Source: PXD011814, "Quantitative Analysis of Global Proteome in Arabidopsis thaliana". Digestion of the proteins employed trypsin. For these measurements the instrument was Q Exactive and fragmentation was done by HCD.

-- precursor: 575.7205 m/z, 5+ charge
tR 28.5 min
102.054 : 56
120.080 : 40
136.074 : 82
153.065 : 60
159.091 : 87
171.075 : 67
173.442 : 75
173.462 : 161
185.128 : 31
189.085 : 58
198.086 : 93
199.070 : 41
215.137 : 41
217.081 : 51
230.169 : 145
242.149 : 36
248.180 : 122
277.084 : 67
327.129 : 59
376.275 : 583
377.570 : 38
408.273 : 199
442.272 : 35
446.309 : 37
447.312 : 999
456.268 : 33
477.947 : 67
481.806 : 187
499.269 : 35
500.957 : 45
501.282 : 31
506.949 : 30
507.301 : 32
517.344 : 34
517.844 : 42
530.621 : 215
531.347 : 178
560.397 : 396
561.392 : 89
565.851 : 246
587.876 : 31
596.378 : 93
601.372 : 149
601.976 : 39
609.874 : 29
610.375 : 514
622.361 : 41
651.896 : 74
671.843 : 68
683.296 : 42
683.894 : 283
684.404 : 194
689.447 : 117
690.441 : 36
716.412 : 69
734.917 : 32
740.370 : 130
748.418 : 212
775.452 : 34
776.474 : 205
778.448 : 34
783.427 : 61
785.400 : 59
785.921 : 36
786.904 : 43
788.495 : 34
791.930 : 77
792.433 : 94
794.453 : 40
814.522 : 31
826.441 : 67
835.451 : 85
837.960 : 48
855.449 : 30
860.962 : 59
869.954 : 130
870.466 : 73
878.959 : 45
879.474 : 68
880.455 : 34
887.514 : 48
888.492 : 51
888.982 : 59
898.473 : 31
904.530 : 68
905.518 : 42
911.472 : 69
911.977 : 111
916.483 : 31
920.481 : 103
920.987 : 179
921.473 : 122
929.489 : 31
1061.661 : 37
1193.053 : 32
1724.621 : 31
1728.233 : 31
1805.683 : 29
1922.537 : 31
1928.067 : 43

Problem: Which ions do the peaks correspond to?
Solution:
376.275	y1
447.312	y2
560.397	y3
689.447	y4
776.474	y5
904.530	y6
408.273	b3 2+
481.806	b4 2+
1061.661	b5
531.347	b5 2+
610.375	b7 2+
683.894	b8 2+
748.418	b9 2+
791.930	b10 2+
835.451	b11 2+
878.959	b12 2+
929.489	b13 2+
887.514	y6-NH3
565.851	b6-H2O 2+
601.372	b7-H2O 2+
783.427	b10-NH3 2+
826.441	b11-H2O 2+
869.954	b12-H2O 2+
920.481	b13-H2O 2+
920.987	b13-NH3 2+
171.075	internal ST-H2O
185.128	internal IA
189.085	internal ST
199.070	internal ES-H2O
215.137	internal TI
217.081	internal ES
242.149	internal IQ
277.084	internal M[+15.9949]E
102.054	Imm-E
120.080	Imm-F
230.169	cleaved tag
792.433	b10 2+ iso1

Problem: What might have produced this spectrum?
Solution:
  [+229.1629]-LK[+229.1629]DFVSAM[+15.9949]ESSSTIQSEIAK[+229.1629], probability 99%